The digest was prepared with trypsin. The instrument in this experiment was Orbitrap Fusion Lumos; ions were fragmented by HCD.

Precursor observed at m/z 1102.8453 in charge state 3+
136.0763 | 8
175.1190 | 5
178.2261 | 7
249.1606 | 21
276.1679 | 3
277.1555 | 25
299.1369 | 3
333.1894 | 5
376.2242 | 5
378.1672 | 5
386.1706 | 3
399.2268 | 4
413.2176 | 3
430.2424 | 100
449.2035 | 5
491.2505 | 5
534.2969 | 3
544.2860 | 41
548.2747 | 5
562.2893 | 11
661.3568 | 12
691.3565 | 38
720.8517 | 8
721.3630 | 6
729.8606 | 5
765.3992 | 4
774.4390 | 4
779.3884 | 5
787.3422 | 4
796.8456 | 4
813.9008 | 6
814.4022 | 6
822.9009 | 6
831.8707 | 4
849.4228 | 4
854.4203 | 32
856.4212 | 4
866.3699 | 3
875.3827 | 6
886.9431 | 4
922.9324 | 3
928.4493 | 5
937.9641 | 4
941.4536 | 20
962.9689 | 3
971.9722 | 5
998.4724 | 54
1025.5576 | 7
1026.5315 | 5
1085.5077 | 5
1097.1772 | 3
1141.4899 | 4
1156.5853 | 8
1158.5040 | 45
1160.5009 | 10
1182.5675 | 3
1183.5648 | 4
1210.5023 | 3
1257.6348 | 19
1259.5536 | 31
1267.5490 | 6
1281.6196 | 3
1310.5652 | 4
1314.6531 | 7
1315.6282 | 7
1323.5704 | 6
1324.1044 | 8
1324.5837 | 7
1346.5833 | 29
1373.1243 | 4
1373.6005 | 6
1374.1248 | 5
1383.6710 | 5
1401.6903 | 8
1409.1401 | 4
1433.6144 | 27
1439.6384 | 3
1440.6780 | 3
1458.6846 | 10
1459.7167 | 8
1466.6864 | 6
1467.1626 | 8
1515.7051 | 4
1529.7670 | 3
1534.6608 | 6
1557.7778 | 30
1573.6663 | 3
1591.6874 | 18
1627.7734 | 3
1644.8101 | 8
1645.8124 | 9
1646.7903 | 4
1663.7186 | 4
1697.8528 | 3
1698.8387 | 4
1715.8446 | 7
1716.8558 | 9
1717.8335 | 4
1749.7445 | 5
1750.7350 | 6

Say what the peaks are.
- y1 +R, 175.1190
- y2 +T, 276.1679
- y3 +G, 333.1894
- y4 +P, 430.2424
- y5 +N, 544.2860
- y6 +F, 691.3565
- y7 +Y, 854.4203
- y8 +S, 941.4536
- y9 +G, 998.4724
- y10 +C(cam), 1158.5040
- y11 +T, 1259.5536
- y12 +S, 1346.5833
- y13 +S, 1433.6144
- y14 +T, 1534.6608
- y15 +G, 1591.6874
- y16++ +A, 831.8707
- y17 +S, 1749.7445
- y17++, 875.3827
- y23++, 1141.4899
- y27++, 1373.1243
- y30++ +VDA, 1515.7051
- b2 +IY, 277.1555
- b3 +V, 376.2242
- b4 +D, 491.2505
- b5 +A, 562.2893
- b6 +V, 661.3568
- b7 +I, 774.4390
- b10 +NHM, 1156.5853
- b11 +T, 1257.6348
- b12 +G, 1314.6531
- b13 +S, 1401.6903
- b14++ +G, 729.8606
- b15 +V, 1557.7778
- b15++, 779.3884
- b16 +S, 1644.8101
- b16++, 822.9009
- b17 +A, 1715.8446
- b18++ +G, 886.9431
- y4-NH3, 413.2176
- y15-H2O, 1573.6663
- y15-H2O++, 787.3422
- y17-H2O++, 866.3699
- b13-H2O, 1383.6710
- b14-H2O++, 720.8517
- b16-NH3, 1627.7734
- b16-H2O++, 813.9008
- b16-NH3++, 814.4022
- b17-H2O, 1697.8528
- b17-NH3, 1698.8387
- b17-H2O++, 849.4228
- b19-H2O++, 928.4493
- b20-H2O++, 971.9722
- b27-NH3++, 1373.6005
- a2, 249.1606
- a5, 534.2969
- prec-NH3+++, 1097.1772
- internal YVD, 378.1672
- internal DAVI, 399.2268
- internal YVDA, 449.2035
- immonium Y, 136.0763
- b16 13C, 1645.8124
- b17 13C, 1716.8558
- y17 13C, 1750.7350

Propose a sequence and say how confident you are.
IYVDAVINHMTGSGVSAGTSSTC(cam)GSYFNPGTR
Conf.: 99%

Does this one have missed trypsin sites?
None present.

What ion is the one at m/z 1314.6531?
m/z 1314.6531: b12, the first 12 residues (IYVDAVINHMTG), charge 1+.